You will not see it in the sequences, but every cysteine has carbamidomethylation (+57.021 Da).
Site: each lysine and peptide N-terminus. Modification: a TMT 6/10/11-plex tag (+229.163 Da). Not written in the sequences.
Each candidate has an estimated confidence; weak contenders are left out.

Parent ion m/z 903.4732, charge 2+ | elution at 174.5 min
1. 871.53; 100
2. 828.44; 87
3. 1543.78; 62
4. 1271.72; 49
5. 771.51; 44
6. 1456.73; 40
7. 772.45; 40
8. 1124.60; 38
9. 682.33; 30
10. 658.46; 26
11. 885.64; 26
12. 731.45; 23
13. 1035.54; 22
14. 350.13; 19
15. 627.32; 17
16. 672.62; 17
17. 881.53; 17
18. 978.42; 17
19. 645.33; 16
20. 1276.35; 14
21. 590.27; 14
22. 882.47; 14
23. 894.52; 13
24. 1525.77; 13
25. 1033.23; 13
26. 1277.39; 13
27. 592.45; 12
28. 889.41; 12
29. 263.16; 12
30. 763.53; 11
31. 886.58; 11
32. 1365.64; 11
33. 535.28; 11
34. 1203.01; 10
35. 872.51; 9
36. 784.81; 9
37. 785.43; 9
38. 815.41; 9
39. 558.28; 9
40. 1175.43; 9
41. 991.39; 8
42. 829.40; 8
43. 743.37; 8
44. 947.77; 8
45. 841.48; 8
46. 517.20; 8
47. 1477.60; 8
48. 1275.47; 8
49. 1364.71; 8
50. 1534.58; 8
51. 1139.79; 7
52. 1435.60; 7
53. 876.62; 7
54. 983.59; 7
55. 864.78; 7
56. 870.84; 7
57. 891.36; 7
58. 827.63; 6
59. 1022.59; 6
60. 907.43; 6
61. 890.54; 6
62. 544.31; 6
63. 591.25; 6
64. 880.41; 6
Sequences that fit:
* VGGTNLGAPGAFGQSPF, 99%
Chemical formula: C79[13C]4H125N20[15N]O24 | Calculated mass: 1804.9311 Da | Share of listed intensity explained: 60% | Source protein: Far upstream element-binding protein 3 (FUBP3, Q96I24) | Protein's organism: Homo sapiens | Stretches of unproven order: G2-T4, P9-A11, G13-Q14, P16-F17
Fragment assignments: 263.16 [y(2)+]; 350.13 [y(3)+]; 535.28 [y(5)+]; 682.33 [y(6)+]; 907.43 [y(9)+]; 978.42 [y(10)+]; 1477.60 [y(16)+]; 544.31 [b(4)+]; 658.46 [b(5)+]; 771.51 [b(6)+]; 828.44 [b(7)+]; 1124.60 [b(11)+]; 1271.72 [b(12)+]; 1456.73 [b(14)+]; 1543.78 [b(15)+]; 517.20 [y(5)-H2O+]; 889.41 [y(9)-H2O+]; 881.53 [b(8)-H2O+]; 1525.77 [b(15)-H2O+]; 743.37 [a(6)+]; 871.53 [a(8)+]; 1035.54 [y(11)+ or b(10)-H2O+]; 894.52 [precursor-H2O++]; 829.40 [b(7)+ M+1]; 890.54 [y(9)-H2O+ M+1]

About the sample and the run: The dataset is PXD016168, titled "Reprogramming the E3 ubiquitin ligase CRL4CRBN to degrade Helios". organism=Homo sapiens. Sample conditions: run type: fraction series; strain: Jurkat; material: cells; health: T-cell acute lymphoblastic leukemia cell line; time: 4 hours; tmt channels: vehicle (DMSO) x3, ALV1 1 µM, ALV2 1 µM; fraction: 2. enzyme=trypsin. These are CID spectra acquired on Orbitrap Fusion Lumos. The fragment scans are low resolution (about ±0.5 m/z).